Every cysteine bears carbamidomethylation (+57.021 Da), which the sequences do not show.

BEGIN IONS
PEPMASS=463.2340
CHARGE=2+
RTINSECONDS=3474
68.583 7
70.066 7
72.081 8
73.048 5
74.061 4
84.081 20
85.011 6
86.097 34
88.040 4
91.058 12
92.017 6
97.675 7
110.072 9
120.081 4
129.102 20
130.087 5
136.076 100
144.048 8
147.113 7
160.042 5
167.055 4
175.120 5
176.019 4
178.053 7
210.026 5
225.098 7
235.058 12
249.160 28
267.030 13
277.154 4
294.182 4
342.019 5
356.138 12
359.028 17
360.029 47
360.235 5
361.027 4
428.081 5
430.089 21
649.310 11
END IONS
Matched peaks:
- 147.113: y(1) +K
- 294.182: y(2) +F
- 649.310: y(5) +SHM
- 277.154: b(2) +YL
- 129.102: y(1)-H2O
- 130.087: y(1)-NH3
- 249.160: a(2)
- 225.098: int(SH)
- 356.138: int(SHM)
- 84.081: imm(K-NH3)
- 86.097: imm(L/I)
- 110.072: imm(H)
- 120.081: imm(F)
- 136.076: imm(Y)
Assignment: YLSHMFK
ID confidence: 0.70

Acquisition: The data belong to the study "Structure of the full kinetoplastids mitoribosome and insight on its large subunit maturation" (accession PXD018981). Organisms in this study: Leishmania tarentolae and Trypanosoma cruzi cruzi. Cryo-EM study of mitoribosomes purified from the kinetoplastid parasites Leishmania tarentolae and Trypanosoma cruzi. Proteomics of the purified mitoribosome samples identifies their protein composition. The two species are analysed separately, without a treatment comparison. Cleavage enzyme: trypsin. Peptides were fragmented with HCD and the spectra were recorded on Q Exactive.